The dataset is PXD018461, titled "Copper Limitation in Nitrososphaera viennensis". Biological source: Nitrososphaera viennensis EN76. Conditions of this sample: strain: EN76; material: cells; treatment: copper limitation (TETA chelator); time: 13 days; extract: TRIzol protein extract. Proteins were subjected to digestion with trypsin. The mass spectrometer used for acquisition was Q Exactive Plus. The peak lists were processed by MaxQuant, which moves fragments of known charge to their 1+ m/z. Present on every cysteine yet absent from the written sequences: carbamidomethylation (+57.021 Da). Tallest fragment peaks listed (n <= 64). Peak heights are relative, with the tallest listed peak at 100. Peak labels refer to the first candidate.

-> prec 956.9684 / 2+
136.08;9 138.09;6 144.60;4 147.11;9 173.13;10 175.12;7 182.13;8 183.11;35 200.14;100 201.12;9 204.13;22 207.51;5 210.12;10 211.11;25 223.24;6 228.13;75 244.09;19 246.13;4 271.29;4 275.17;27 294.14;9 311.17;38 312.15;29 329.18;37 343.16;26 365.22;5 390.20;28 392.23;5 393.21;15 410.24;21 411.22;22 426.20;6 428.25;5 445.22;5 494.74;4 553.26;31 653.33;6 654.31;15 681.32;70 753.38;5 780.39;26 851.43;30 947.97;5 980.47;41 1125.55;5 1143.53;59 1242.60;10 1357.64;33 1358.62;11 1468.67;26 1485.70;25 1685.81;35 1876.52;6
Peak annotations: 200.14 -> a2; 228.13 -> b2; 681.32 -> y7; 1143.53 -> y11; 980.47 -> y10; 311.17 -> b3-H2O; 329.18 -> b3; 1685.81 -> y16; 183.11 -> VT-H2O internal; 1357.64 -> y13; 553.26 -> y5; 851.43 -> y9; 312.15 -> b3-NH3; 390.20 -> y4; 275.17 -> y3; 1468.67 -> y14-NH3; 780.39 -> y8; 343.16 -> VQD internal; 211.11 -> b2-NH3; 1485.70 -> y14; 411.22 -> b4-NH3; 204.13 -> y2; 410.24 -> b4-H2O; 244.09 -> QD internal; 654.31 -> b6-NH3; 173.13 -> VT-CO internal; 1242.60 -> y12; 210.12 -> b2-H2O; 136.08 -> Y immonium; 201.12 -> VT internal; 147.11 -> y1; 653.33 -> b6-H2O; 753.38 -> b7-NH3; 947.97 -> parent-H2O(2+); 428.25 -> b4
Match: QVTVQDVYEAVGAYDAGK 99%
PTMs: none | Molecular formula: C84H129N21O30 | Theoretical neutral mass: 1911.9214 Da | Mass error: +0.4 ppm | Bonds covered: 15 of 17 | Species: Nitrososphaera viennensis | Measured neutral mass: 1911.922 Da | Residues whose order the peaks leave open: Q1-V2, G12-A13